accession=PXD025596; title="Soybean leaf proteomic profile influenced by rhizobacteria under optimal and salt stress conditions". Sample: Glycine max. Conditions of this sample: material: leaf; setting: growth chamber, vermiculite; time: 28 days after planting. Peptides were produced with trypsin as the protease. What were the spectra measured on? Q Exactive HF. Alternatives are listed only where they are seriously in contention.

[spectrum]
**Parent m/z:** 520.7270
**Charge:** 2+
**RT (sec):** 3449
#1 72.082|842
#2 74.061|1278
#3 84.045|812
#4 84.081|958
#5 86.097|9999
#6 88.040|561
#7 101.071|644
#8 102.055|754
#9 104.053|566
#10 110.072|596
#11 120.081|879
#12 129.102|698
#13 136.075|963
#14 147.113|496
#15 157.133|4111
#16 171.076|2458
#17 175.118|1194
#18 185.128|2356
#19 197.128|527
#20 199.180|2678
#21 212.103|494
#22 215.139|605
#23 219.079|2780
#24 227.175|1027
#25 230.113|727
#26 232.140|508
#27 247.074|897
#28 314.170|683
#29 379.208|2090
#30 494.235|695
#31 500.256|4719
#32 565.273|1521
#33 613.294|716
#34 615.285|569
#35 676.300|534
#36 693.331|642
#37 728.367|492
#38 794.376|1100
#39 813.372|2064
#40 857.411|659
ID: DMTQADFGR, 99%
Modified residues: none
Calculated monoisotopic mass: 1039.4393 Da
Error: +0.1 ppm
Backbone bonds with an ion: 7 of 8
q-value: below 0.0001
Protein: Adenosylhomocysteinase (LOC100787210, I1LN30)
Residues: 18-26
Taxon: Glycine max
Residues the ladder does not order: D1-M2
Matched peaks: 175.118 (y1), 232.140 (y2), 379.208 (y3), 494.235 (y4), 565.273 (y5), 693.331 (y6), 794.376 (y7), 247.074 (b2), 676.300 (y6-NH3), 88.040 (a1), 219.079 (a2), 74.061 (immonium T), 84.045 (immonium Q-NH3), 101.071 (immonium Q), 104.053 (immonium M), 120.081 (immonium F)
Probably co-isolated: ALEIDPNNR [z=2] - 185.128 (b2), 314.170 (b3), 500.256 (y4), 615.285 (y5), 728.367 (y6), 857.411 (y7)